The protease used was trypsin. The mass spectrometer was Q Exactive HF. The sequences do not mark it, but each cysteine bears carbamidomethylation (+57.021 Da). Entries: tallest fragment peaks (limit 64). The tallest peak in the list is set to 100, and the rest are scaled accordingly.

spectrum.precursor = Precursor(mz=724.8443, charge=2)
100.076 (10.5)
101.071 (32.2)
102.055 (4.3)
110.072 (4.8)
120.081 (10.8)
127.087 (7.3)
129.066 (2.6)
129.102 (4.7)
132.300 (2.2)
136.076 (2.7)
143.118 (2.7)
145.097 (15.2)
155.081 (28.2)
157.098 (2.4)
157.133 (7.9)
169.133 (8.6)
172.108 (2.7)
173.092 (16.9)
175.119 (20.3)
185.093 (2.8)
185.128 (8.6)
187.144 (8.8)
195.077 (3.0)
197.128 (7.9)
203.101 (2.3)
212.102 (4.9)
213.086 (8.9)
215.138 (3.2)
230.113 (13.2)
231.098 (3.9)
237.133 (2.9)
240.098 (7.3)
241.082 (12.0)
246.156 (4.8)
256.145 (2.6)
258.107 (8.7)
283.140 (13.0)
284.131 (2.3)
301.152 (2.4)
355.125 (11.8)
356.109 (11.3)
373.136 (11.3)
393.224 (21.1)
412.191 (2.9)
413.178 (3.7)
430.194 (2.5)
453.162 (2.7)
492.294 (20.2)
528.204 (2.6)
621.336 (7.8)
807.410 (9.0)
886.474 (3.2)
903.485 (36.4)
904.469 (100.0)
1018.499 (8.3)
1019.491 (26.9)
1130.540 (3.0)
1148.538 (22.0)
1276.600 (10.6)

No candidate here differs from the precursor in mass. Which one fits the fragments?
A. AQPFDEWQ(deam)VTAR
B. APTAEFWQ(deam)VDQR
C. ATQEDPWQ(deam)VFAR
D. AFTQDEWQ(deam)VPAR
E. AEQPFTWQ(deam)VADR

ATQEDPWQ(deam)VFAR (C).

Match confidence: 99%
Identified fragments: immonium Q at 101.071 | immonium E at 102.055 | immonium F at 120.081 | a(2) at 145.097 | b(2)-18 at 155.081 | b(2) at 173.092 | y(1) at 175.119 | internal DP-28 at 185.093 | internal TQ-18 at 212.102 | internal DP at 213.086 | internal TQ at 230.113 | internal QE-18 at 240.098 | y(2) at 246.156 | internal QE at 258.107 | b(3)-18 at 283.140 | b(3) at 301.152 | internal QED-18 at 355.125 | internal QED at 373.136 | y(3) at 393.224 | b(4) at 430.194 | y(4) at 492.294 | y(5) at 621.336 | y(6) at 807.410 | y(7) at 904.469 | y(8) at 1019.491 | y(9) at 1148.538 | y(10) at 1276.600